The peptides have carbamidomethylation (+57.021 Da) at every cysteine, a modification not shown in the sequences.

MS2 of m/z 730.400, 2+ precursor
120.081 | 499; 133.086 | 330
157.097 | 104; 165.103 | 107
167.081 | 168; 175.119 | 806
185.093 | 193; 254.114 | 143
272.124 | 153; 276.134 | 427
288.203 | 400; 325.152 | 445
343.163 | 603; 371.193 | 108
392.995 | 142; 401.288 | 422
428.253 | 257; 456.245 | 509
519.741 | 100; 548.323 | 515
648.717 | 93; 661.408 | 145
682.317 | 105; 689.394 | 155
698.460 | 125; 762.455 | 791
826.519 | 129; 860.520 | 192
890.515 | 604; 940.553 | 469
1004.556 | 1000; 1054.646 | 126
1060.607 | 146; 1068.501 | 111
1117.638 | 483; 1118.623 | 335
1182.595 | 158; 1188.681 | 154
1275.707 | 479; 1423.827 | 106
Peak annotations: 157.097 (a2), 167.081 (b2-H2O), 175.119 (y1), 185.093 (b2), 254.114 (b3-H2O), 272.124 (b3), 288.203 (y2), 325.152 (b4-H2O), 343.163 (b4), 401.288 (y3), 428.253 (a5), 456.245 (b5), 548.323 (y4), 661.408 (y5), 698.460 (y6-CH4SO), 762.455 (y6), 826.519 (y7-CH4SO), 890.515 (y7), 940.553 (y8-CH4SO), 1004.556 (y8), 1117.638 (y9), 1188.681 (y10), 1275.707 (y11)
Possible sequences:
- PSSALNQTLM(+15.99)LLR (99%)
Modifications: oxidation on M10
Protein match: Conserved oligomeric Golgi complex subunit 6 (COG6, Q9Y2V7)
Residues: 438-450
Organism: Homo sapiens
Neutral mass: 1458.785 Da

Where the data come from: The biological source of the sample is Homo sapiens. Fragmentation | HCD.